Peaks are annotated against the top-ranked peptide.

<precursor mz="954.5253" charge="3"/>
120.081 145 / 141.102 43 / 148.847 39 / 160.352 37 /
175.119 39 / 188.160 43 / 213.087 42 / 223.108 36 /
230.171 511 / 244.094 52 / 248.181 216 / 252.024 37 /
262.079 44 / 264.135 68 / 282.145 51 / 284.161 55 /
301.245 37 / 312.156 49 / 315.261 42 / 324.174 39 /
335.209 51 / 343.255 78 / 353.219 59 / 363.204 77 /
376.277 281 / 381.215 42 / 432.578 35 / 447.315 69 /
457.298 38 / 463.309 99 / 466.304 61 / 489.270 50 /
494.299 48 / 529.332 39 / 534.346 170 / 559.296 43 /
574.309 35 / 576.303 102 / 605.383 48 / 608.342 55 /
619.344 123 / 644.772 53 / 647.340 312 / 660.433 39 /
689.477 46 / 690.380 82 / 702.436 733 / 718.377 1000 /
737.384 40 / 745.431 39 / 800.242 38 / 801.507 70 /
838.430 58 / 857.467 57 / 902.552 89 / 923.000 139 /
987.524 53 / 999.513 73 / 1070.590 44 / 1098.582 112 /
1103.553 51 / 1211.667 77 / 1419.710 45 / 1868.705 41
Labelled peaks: 718.377 = b5 | 702.436 = y5 | 230.171 = tag ion | 647.340 = b4 | 376.277 = y1 | 534.346 = y3 | 120.081 = imm(F) | 619.344 = a4 | 1098.582 = b9 | 576.303 = b3 | 902.552 = y7 | 690.380 = a5 | 1211.667 = b10 | 999.513 = b8 | 801.507 = y6 | 447.315 = y2 | 264.135 = internal PPS-H2O | 608.342 = internal PPSVLN | 284.161 = internal PSV | 244.094 = internal NE | 282.145 = internal PPS | 489.270 = b2 | 605.383 = y4 | 494.299 = internal PPSVL | 1070.590 = a9 | 381.215 = internal PPSV | 301.245 = a1
Candidates:
1. (tmt)-VC(cam)SAAPPSVLNETGFSLTVPASAK(tmt) - firm
Bond coverage: 14 of 23
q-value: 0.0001
Protein: Reticulon-3 (Rtn3, Q9ES97)
Residues: 558-581
Organism: Mus musculus
Measured neutral mass: 2860.554 Da

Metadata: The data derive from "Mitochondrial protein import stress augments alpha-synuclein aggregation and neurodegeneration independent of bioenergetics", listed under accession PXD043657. Taxonomy: Mus musculus. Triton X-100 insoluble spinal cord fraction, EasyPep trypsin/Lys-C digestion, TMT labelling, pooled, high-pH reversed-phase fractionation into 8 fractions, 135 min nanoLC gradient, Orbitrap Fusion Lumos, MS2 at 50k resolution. Sample details: material: spinal cord, Triton X-100 insoluble fraction; extract: 0.5% Triton X-100 insoluble fraction. Proteins were digested with trypsin. The peptides were measured on Orbitrap Fusion Lumos.